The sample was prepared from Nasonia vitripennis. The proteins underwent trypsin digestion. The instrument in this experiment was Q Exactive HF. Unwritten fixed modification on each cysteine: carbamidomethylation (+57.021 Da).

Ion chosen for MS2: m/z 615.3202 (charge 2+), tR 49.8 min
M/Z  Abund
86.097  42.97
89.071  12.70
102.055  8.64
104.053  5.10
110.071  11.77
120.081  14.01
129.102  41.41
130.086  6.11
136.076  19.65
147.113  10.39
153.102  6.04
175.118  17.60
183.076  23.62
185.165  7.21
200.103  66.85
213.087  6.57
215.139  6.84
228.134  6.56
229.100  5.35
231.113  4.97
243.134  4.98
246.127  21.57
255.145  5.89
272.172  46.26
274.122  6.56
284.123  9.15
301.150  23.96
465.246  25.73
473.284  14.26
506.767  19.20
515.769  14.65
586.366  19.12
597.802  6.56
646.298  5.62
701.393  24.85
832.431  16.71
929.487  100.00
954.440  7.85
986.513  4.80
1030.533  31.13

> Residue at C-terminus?
Residue: arginine (R).

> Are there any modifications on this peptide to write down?
No, nothing to report.

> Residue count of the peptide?
It has 11 residues.

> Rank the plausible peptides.
AQTPMDLAQVR
Assignment confidence: near certain

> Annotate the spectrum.
929.487 y8
200.103 b2
86.097 imm L/I
1030.533 y9
465.246 y8++
701.393 y6
301.150 b3
183.076 b2-NH3
506.767 y9-H2O++
586.366 y5
175.118 y1
832.431 y7
515.769 y9++
473.284 y4
284.123 b3-NH3
228.134 int. QV
229.100 int. PM
104.053 imm M

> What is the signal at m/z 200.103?
Identity of m/z 200.103: b2 - the first 2 residues (AQ), charge 1+.

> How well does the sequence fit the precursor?
Theoretical m/z = 615.3190, thus error = +2.0 ppm.

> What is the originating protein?
AP-2 complex subunit alpha (A0A7M7Q9L9), residues 857 to 867.

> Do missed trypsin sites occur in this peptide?
Zero.